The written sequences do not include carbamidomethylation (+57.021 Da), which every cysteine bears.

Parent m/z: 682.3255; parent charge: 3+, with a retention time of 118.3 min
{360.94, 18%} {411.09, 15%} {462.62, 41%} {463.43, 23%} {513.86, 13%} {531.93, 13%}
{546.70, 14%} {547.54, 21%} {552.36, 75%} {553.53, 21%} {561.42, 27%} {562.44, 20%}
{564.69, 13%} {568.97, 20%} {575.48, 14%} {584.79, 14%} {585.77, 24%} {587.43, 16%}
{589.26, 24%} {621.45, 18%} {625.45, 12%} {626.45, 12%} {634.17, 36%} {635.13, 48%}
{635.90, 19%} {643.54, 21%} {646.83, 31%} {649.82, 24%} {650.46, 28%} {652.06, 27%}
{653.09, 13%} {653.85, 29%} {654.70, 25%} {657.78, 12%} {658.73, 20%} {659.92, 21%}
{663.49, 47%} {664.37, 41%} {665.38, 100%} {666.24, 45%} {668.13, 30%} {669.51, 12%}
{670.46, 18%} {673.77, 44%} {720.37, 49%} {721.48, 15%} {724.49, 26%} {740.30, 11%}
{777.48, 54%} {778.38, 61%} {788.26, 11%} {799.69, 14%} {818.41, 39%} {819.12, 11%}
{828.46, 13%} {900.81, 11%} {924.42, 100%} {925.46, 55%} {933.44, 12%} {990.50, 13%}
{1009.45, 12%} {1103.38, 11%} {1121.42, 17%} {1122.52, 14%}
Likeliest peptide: LPSIS(+79.97)DLDSIFGPVLS(+79.97)PK
Conf.: 50%
Could also be: LPS(+79.97)ISDLDSIFGPVLS(+79.97)PK - 40%
Source protein: SH3-containing GRB2-like protein 3-interacting protein 1 (Sgip1, Q8VD37)
Precursor neutral mass: 2043.955 Da
Matched peaks for the leading candidate: 411.09 is y3 | 720.37 is y6 | 360.94 is y6++ | 777.48 is y7 | 924.42 is y8 | 1121.42 is b10 | 561.42 is b10++ | 635.13 is b11++ | 663.49 is b12++ | 788.26 is b7-H2O | 552.36 is b10-H2O++ | 585.77 is b11-H3PO4++ | 649.82 is prec-H3PO4+++ | 721.48 is y6 13C | 925.46 is y8 13C | 1122.52 is b10 13C

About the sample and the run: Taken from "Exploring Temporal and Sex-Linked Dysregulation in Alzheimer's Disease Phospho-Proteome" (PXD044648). Species: Mus musculus. Sample conditions: material: hippocampus; time: 9 months of age; extract: TiO2-enriched phosphopeptides. The proteins underwent trypsin digestion. MS2 spectra: CID, acquired on LTQ Orbitrap Elite. Low-resolution MS/MS; allow 0.5 m/z on fragment masses.